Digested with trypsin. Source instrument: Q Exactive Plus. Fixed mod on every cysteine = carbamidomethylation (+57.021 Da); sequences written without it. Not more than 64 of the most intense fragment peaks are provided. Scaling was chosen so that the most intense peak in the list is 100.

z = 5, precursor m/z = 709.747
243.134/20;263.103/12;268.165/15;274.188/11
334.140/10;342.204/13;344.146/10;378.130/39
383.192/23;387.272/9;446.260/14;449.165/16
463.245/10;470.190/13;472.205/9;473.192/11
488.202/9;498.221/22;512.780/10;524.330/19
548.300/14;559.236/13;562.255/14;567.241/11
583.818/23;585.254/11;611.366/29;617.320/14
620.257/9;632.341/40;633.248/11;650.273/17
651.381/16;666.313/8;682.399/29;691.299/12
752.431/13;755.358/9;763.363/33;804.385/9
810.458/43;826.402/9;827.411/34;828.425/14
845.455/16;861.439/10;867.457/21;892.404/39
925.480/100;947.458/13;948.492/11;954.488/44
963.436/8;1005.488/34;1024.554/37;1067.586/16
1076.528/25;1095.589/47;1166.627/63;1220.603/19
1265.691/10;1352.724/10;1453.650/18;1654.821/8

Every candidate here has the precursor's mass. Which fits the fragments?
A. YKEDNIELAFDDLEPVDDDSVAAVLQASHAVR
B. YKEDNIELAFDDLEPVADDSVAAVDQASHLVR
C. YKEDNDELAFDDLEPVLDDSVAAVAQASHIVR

Candidate B, YKEDNIELAFDDLEPVADDSVAAVDQASHLVR.

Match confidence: 0.99
What each peak is: 274.188 = y2, 387.272 = y3, 524.330 = y4, 611.366 = y5, 682.399 = y6, 810.458 = y7, 925.480 = y8, 463.245 = y8++, 1024.554 = y9, 512.780 = y9++, 1095.589 = y10, 548.300 = y10++, 1166.627 = y11, 583.818 = y11++, 1265.691 = y12, 1352.724 = y13, 827.411 = y16++, 617.320 = y18+++, 650.273 = b5, 763.363 = b6, 892.404 = b7, 1005.488 = b8, 1076.528 = b9, 1453.650 = b12, 633.248 = b5-NH3, 243.134 = int(IE), 263.103 = int(FD), 268.165 = int(PVA), 334.140 = int(AFD), 344.146 = int(DDL), 378.130 = int(FDD), 383.192 = int(PVAD), 449.165 = int(AFDD), 472.205 = int(EDNI), 498.221 = int(PVADD), 585.254 = int(PVADDS)